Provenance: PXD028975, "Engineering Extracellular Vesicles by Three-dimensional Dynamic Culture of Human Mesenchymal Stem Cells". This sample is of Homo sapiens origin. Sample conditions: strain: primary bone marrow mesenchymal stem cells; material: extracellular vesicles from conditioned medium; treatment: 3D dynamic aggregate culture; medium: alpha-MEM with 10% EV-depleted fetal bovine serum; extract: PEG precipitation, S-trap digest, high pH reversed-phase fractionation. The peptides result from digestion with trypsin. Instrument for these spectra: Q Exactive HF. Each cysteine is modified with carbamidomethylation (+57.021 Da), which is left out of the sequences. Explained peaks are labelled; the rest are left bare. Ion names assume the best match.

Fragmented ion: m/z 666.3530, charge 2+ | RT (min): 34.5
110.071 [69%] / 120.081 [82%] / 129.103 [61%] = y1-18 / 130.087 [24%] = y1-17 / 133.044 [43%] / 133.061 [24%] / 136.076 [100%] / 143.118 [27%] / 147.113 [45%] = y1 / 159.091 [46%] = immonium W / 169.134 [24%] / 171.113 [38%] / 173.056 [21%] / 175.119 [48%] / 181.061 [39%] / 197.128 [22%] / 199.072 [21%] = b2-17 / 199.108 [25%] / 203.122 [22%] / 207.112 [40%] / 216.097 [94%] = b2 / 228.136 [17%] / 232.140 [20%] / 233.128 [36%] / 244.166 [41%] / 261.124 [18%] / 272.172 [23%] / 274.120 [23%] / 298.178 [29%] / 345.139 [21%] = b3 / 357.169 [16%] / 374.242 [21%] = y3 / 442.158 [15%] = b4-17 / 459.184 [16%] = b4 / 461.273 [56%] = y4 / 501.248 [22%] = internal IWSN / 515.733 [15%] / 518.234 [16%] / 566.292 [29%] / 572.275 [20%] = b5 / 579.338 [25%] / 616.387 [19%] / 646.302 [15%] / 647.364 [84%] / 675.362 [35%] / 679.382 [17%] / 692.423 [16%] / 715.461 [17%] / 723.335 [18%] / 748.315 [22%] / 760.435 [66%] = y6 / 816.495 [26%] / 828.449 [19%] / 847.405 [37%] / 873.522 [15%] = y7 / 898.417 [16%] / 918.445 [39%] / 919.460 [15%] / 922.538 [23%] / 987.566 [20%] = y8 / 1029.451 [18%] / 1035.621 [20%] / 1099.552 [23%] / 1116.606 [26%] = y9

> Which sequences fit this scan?
SQENIIWSNLK
Probability: 99%
Also possible: nothing close

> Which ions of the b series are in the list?
b2, b3, b4 and b5.